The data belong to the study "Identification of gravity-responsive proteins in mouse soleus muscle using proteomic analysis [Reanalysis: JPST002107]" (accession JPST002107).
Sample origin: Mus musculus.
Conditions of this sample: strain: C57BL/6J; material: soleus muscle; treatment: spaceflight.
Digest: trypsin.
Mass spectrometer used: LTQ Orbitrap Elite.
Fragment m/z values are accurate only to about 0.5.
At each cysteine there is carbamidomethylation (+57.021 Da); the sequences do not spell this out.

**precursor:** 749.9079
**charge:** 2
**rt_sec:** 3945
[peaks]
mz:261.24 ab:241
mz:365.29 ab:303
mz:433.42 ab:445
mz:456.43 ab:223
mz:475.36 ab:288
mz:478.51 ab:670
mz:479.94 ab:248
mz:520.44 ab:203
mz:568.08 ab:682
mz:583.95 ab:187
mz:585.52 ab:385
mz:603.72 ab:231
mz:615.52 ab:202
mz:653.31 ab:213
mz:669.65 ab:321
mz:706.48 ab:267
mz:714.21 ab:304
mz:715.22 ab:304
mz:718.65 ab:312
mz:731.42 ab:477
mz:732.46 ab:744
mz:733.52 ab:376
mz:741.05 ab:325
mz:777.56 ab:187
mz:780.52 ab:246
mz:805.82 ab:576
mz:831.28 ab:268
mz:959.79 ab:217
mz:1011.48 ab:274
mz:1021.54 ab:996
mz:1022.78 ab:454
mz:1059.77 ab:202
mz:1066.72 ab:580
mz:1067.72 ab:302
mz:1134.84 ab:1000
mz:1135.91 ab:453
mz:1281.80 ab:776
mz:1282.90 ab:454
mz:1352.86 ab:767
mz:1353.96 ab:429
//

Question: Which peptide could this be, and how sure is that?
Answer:
#1 LYRPFQSELFAK - high, 99%

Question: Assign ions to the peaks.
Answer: 365.29 (y_3), 433.42 (b_3), 478.51 (y_4), 568.08 (b_9^2), 741.05 (p-H2O^2), 777.56 (a_6), 805.82 (b_6), 1021.54 (b_8), 1066.72 (y_9), 1067.72 (y_9 iso1), 1134.84 (b_9), 1135.91 (b_9 iso1), 1281.80 (b_10), 1282.90 (b_10 iso1), 1352.86 (b_11), 1353.96 (b_11 iso1)